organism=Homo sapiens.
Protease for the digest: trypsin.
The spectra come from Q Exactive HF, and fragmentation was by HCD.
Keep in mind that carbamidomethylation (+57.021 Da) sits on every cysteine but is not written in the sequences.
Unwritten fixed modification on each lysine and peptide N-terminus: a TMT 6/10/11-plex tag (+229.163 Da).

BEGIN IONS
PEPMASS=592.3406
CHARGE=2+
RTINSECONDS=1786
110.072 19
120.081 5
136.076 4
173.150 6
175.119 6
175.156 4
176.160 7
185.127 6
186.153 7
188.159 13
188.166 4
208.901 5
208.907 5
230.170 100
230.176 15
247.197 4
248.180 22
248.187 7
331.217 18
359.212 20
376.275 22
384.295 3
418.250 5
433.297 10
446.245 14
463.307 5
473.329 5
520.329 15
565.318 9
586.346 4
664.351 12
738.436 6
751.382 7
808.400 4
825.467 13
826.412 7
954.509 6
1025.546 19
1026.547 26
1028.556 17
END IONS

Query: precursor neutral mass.
1182.667 Da. Working: subtract the proton mass 1.00728 from the m/z, then multiply by 2.

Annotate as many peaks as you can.
376.275 = y1 +K; 433.297 = y2 +G; 520.329 = y3 +S; 738.436 = y5 +FA; 825.467 = y6 +S; 359.212 = b1 +E; 446.245 = b2 +S; 664.351 = b4 +FA; 751.382 = b5 +S; 808.400 = b6 +G; 331.217 = a1; 418.250 = a2; 565.318 = a3; 120.081 = imm F; 230.170 = whole tag

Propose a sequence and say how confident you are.
ESFASGK
ID confidence: very strong, 98%